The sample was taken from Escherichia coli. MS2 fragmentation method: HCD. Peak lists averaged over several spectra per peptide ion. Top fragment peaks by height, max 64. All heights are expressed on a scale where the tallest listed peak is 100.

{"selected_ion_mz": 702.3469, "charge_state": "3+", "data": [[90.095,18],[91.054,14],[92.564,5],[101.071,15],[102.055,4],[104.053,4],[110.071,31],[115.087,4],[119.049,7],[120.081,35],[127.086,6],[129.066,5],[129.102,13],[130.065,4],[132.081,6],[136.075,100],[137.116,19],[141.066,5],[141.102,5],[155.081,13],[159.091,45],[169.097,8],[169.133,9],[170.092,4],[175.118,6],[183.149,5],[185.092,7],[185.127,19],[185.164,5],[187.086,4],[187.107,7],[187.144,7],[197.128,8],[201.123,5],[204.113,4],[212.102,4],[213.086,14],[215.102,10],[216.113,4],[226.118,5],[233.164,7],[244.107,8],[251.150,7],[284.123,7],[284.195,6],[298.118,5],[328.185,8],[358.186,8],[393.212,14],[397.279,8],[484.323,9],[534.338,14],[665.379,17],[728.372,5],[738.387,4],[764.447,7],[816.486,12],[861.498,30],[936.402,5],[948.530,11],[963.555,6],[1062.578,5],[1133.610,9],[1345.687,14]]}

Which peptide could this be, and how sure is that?
GAYPGWQPDANSPVMHLVR[Label:13C(6)15N(4)]
Assignment confidence: almost certain

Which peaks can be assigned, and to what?
101.07 a2
104.05 imm. M
110.07 imm. H
127.09 int PG-CO
129.07 b2
136.08 imm. Y
155.08 int PG
159.09 imm. W
169.13 int PV-CO
185.09 int SP
185.13 y1
197.13 int PV
213.09 int PD
216.11 int GW-CO
226.12 int QP
244.11 int GW
251.15 int HL
284.12 int PDA
284.20 y2
397.28 y3
534.34 y4
665.38 y5
728.37 y13-H2O^2+
764.45 y6
861.50 y7
948.53 y8
1062.58 y9
1133.61 y10
1345.69 y12

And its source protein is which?
Cytosol non-specific dipeptidase (pepD, P15288), residues 394 to 412.

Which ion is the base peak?
Peak m/z 136.075 -> imm. Y: the immonium ion of tyrosine.